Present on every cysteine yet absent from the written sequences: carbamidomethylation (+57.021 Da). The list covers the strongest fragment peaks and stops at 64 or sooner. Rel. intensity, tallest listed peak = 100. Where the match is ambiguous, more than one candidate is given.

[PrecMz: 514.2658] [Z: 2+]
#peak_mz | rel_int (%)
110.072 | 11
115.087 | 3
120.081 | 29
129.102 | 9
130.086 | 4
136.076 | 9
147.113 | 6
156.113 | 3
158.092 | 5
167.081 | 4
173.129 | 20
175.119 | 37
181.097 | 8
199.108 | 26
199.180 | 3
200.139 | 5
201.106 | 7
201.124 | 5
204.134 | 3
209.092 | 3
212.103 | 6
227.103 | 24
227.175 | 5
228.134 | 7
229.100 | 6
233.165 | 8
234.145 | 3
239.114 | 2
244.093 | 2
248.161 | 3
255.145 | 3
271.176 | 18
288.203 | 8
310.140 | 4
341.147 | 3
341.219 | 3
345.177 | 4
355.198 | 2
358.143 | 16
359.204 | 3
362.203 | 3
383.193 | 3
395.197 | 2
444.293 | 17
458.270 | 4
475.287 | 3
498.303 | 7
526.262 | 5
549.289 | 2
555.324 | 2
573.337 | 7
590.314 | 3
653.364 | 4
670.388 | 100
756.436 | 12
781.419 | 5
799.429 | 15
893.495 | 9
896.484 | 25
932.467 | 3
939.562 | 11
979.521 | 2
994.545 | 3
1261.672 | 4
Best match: MPEPEGVLR
ID confidence: secure, 99%
Calculated monoisotopic mass: 1026.5168 Da; Intensity explained: 56%; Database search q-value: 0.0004; Measured neutral mass: 1026.517 Da
Marked peaks: 158.092 (y1-NH3+); 175.119 (y1+); 199.108 (internal PE-CO); 201.106 (a2+); 209.092 (internal PE-H2O); 227.103 (internal PE); 229.100 (b2+); 271.176 (y2-NH3+); 288.203 (y2+); 358.143 (b3+); 383.193 (internal PEGV); 444.293 (y4+); 555.324 (y5-H2O+); 573.337 (y5+); 653.364 (y6-NH3+); 670.388 (y6+); 781.419 (y7-H2O+); 799.429 (y7+); 896.484 (y8+)

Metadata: Species listed for the study: Spodoptera frugiperda and Trichoplusia ni. The sample: strain: Sf21; material: cells; extract: tryptic peptides, high pH reversed-phase prefractionated; method: MaxQuant Andromeda peak list, HCD FTMS. Protease: trypsin. Charge deconvolution was applied to those fragments whose charge was readable.